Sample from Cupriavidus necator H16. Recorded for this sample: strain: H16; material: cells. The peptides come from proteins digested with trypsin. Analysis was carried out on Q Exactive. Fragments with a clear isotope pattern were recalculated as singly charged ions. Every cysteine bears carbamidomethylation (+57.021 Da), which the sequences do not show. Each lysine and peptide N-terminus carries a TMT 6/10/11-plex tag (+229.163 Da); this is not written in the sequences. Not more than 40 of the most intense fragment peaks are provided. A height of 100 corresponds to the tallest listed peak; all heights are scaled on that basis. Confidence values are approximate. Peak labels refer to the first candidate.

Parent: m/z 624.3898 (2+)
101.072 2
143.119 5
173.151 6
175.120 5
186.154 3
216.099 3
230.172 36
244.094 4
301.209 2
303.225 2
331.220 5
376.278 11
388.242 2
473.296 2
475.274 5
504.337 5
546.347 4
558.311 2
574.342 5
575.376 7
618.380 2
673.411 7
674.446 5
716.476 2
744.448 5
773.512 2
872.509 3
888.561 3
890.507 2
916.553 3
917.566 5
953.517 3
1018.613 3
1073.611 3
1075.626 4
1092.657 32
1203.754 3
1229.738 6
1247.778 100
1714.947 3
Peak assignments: {"376.278": "y1 +K", "504.337": "y2 +Q", "575.376": "y3 +A", "674.446": "y4 +V", "773.512": "y5 +V", "917.566": "y7 +GS", "331.220": "b1 +T", "388.242": "b2 +G", "475.274": "b3 +S", "574.342": "b4 +V", "673.411": "b5 +V", "744.448": "b6 +A", "872.509": "b7 +Q", "303.225": "a1", "546.347": "a4", "1247.778": "precursor", "101.072": "imm. Q", "230.172": "intact tag"}
Peptide call: TGSVVAQK
Probability correct: 0.99
Elemental formula: C49[13C]8H100N12[15N]2O16
Theoretical neutral mass: 1246.7651 Da
Mass error: -0.0 ppm
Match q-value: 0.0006
Measured neutral mass: 1246.765 Da
Stretches of unproven order: none